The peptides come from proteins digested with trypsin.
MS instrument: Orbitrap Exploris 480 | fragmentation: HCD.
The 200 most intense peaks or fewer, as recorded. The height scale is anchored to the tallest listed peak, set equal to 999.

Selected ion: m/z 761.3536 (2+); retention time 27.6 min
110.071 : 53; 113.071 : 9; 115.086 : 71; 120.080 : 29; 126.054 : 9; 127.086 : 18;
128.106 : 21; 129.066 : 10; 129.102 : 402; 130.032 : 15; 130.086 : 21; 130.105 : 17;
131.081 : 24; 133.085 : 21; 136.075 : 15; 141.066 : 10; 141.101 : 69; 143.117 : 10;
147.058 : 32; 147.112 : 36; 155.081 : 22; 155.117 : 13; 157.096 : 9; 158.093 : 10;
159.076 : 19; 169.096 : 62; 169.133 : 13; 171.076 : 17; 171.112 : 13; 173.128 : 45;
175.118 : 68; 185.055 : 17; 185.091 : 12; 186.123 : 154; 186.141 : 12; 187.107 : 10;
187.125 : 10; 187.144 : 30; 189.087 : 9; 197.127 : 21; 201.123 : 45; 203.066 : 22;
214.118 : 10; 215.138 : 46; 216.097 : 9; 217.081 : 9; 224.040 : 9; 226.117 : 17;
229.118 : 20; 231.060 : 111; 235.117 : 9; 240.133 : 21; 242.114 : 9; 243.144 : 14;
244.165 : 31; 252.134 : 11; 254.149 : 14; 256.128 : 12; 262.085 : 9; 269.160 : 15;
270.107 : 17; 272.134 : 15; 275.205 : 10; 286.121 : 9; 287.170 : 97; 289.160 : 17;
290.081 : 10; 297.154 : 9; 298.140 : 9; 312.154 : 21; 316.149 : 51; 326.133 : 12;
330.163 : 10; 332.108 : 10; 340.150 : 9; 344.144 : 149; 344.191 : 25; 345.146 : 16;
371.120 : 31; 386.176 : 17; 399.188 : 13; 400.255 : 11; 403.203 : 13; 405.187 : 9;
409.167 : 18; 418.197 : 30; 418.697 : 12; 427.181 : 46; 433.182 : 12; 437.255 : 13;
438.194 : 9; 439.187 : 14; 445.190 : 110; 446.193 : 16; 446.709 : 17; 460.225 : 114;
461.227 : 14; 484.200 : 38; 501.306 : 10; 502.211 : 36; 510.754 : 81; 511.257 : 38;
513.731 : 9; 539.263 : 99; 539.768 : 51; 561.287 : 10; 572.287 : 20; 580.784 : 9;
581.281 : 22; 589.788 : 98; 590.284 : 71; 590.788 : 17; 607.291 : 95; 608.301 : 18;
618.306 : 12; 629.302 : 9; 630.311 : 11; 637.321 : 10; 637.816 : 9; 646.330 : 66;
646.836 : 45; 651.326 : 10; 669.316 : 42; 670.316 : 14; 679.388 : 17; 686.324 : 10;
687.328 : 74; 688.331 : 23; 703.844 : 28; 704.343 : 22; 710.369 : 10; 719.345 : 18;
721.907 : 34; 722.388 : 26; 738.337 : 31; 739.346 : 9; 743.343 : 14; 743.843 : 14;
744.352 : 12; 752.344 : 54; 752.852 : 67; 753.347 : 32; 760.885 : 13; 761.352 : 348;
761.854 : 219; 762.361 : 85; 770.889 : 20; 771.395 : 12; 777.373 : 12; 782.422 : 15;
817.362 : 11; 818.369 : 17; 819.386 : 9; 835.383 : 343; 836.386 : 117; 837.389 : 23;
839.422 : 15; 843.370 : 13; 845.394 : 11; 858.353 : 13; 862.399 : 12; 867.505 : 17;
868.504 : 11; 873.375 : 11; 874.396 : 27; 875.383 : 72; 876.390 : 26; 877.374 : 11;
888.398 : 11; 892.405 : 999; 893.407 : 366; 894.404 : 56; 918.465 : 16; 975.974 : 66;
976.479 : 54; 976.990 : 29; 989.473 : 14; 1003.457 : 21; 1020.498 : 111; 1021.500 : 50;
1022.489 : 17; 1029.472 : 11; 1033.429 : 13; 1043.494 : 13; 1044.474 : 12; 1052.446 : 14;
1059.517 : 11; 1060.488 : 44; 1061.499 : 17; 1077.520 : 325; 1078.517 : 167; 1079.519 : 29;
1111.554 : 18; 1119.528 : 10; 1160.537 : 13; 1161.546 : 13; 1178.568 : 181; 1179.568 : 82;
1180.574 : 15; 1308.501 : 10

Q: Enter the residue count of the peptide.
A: A total of 14 residues.

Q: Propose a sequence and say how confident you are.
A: DDLTGKGPMFGNNR - very strong

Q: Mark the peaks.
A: imm. F at 120.080, internal GP-CO at 127.086, internal TG-CO at 131.081, internal TG-H2O at 141.066, internal GP at 155.081, y1-NH3 at 158.093, internal TG at 159.076, y1 at 175.118, internal GK at 186.123, internal GK 13C at 187.125, internal LT-CO at 187.144, internal LT-H2O at 197.127, internal DL-CO at 201.123, a2 at 203.066, internal LT at 215.138, internal DL at 229.118, b2 at 231.060, internal GKG at 243.144, internal TGK-H2O at 269.160, y2-NH3 at 272.134, internal GPM at 286.121, internal TGK at 287.170, y2 at 289.160, internal DLT-H2O at 312.154, a3 at 316.149, b3-H2O at 326.133, internal DLT at 330.163, b3 at 344.144, internal TGKG at 344.191, b3 13C at 345.146, y3-NH3 at 386.176, internal LTGK at 400.255, y3 at 403.203, y7++ at 418.197, y7++ 13C at 418.697, b4-H2O at 427.181, internal FGNN at 433.182, y8-NH3++ at 438.194, b4 at 445.190, b4 13C at 446.193, y8++ at 446.709, y4 at 460.225, y4 13C at 461.227, b5-H2O at 484.200, b5 at 502.211, y9++ at 510.754, y9++ 13C at 511.257, y10++ at 539.263, y10++ 13C at 539.768, y11-H2O++ at 580.784, y11++ at 589.788, y5 at 607.291, b6 at 630.311, y12-H2O++ at 637.321, y12++ at 646.330, y12++ 13C at 646.836, b7-H2O at 669.316, b7-H2O 13C at 670.316, b7 at 687.328, b7 13C at 688.331, y13++ at 703.844, y13++ 13C at 704.343, y6 at 738.337, y6 13C at 739.346, precursor-H2O++ at 752.344, precursor-H2O++ 13C at 752.852, precursor-H2O++ 13C2 at 753.347, precursor++ at 761.352, precursor++ 13C at 761.854, precursor++ 13C2 at 762.361, y7 at 835.383, y7 13C at 836.386, y7 13C2 at 837.389, y8-NH3 at 875.383, y8-NH3 13C at 876.390, y8 at 892.405, y8 13C at 893.407, y8 13C2 at 894.404, y9 at 1020.498, y9 13C at 1021.500, b10-H2O at 1044.474, y10-NH3 at 1060.488, y10-NH3 13C at 1061.499, y10 at 1077.520, y10 13C at 1078.517, y10 13C2 at 1079.519, y11 at 1178.568, y11 13C at 1179.568, y11 13C2 at 1180.574

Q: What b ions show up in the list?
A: b2, b3, b4, b5, b6 and b7.

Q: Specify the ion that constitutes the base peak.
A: m/z 892.405 = y8; the last 8 residues (GPMFGNNR), charge 1+.